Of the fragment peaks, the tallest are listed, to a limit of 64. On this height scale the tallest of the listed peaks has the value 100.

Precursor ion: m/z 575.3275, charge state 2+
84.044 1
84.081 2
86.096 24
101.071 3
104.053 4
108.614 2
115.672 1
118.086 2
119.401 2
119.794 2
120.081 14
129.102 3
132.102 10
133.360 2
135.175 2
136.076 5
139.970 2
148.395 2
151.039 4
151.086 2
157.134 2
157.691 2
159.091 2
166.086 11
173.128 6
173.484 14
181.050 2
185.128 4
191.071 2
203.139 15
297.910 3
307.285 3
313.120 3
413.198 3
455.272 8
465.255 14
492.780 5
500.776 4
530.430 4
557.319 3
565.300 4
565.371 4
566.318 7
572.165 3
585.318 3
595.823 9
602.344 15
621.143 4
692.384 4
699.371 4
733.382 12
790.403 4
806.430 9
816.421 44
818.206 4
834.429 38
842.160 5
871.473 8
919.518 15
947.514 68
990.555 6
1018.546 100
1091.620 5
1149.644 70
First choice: RLGQFMTLAL
Estimated confidence: secure, 99%
Precursor mass error: +2.5 ppm | Explained intensity: 76% | Cleavages seen: 6 of 9 | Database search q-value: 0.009 | Protein match: Stanniocalcin-2 (STC2, O76061) | Protein's organism: Homo sapiens | Order taken from the database: R1-Q4
Peak identities:
132.102: y1
203.139: y2
455.272: b4
602.344: b5
733.382: b6
834.429: b7
947.514: b8
1018.546: b9
185.128: y2-H2O
585.318: b5-NH3
816.421: b7-H2O
465.255: b8-H2O^2+
500.776: b9-H2O^2+
806.430: a7
919.518: a8
990.555: a9
566.318: precursor-H2O^2+
1149.644: precursor
84.044: immonium Q-NH3
86.096: immonium L/I
101.071: immonium Q
104.053: immonium M
120.081: immonium F

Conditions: Organism(s): Homo sapiens. Sample conditions: run type: fraction series; strain: SK-N-MC expressing HLA-A*02:01; material: cells; health: Ewing sarcoma; treatment: untreated; extract: HLA class I peptides (bb7.2 immunoprecipitation); fraction: 10. The spectra come from peptides that were not subjected to protease digestion. MS/MS acquired on Orbitrap Fusion.